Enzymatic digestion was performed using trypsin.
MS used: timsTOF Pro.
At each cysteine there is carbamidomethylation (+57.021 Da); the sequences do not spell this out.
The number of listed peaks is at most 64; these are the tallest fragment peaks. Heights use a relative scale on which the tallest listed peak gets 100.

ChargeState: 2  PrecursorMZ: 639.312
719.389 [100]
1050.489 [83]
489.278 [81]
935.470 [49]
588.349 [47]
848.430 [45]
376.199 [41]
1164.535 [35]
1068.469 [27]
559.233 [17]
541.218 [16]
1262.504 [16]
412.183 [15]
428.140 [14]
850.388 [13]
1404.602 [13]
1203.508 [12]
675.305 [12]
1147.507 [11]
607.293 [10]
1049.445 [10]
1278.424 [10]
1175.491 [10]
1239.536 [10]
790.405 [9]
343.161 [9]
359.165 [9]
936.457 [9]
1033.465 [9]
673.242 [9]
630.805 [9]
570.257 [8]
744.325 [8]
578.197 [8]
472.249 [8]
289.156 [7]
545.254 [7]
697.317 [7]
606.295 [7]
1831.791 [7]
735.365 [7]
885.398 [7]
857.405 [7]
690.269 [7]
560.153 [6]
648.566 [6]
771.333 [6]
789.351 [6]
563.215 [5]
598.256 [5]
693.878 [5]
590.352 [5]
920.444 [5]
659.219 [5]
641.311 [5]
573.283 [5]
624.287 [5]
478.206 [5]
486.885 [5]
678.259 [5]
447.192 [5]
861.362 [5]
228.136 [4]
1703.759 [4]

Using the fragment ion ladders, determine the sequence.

Precursor at m/z 639.312 and 2+, hence neutral mass 1276.609 Da.

Stepping through the y ions from the C-terminus, beginning from water plus a proton (19.018):
y 376.199: +357.181 = a stretch of undetermined residues
y 489.278: +113.079 = L/I
y 588.349: +99.071 = V
y 719.389: +131.040 = M
y 848.430: +129.041 = E
y 935.470: +87.040 = S
y 1050.489: +115.019 = D
y 1164.535: +114.046 = N
From the last y ion to the intact peptide (MH+): 113.08 = L/I

b-ion ladder, read starting at the N-terminus, from a single proton (1.007):
b2 228.136: +227.129 = a gap that fits A + R, or L/I + N, or Q + V (order open)
b3 343.161: +115.025 = D
b5 559.233: +216.072 = a gap that fits D + T, or E + S (order open)
b6 690.269: +131.036 = M
b7 789.351: +99.082 = V

What the steps support is LNDSEMVL<357.181>; they leave the rest open. Read L as L or I.

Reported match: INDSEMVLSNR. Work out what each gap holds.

- SNR: calculated 357.176, observed 357.181
The peptide's calculated mass is 1276.608 Da.

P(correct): 99%
Fragment matches:
228.136	b2
343.161	b3
359.165	y3-17
376.199	y3
412.183	b4-18
447.192	internal SEMV
472.249	y4-17
489.278	y4
541.218	b5-18
559.233	b5
588.349	y5
630.805	p-17(2+)
673.242	b6-17
690.269	b6
719.389	y6
771.333	b7-18
789.351	b7
848.430	y7
885.398	b8-17
935.470	y8
1033.465	y9-17
1050.489	y9
1147.507	y10-17
1164.535	y10